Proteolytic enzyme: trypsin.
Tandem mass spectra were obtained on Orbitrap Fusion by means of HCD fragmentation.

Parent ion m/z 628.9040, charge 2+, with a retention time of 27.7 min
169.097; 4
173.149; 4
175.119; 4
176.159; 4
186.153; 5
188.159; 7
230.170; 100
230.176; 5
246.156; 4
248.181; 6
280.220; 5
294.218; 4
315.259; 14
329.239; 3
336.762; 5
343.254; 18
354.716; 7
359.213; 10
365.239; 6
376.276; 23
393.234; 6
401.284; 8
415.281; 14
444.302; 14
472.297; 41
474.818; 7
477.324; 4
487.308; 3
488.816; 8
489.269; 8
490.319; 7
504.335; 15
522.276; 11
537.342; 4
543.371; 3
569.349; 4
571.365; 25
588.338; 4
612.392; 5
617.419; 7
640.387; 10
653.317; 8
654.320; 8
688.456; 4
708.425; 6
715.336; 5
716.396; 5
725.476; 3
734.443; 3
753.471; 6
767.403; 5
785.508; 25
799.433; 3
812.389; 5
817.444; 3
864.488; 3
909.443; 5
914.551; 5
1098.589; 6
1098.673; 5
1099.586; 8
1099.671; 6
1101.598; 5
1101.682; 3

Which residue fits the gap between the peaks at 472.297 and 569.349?
The match is proline (P): gap 97.052, residue mass 97.053.

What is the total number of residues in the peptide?
7 residues.

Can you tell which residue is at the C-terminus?
K, that is, lysine.

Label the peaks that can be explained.
tag ion	230.170
a1	315.259
b1	343.254
y1	376.276
a2	444.302
b2	472.297
y2-NH3	487.308
y2	504.335
b3	569.349
a4	612.392
y3	617.419
b4	640.387
y4	688.456
a5	725.476
b5	753.471
y5	785.508
y6	914.551

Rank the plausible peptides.
(+229.16)-LEPAIQK(+229.16) - near certain, 99%

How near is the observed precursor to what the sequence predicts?
Using the theoretical m/z of 628.9026, one obtains an error of +2.3 ppm.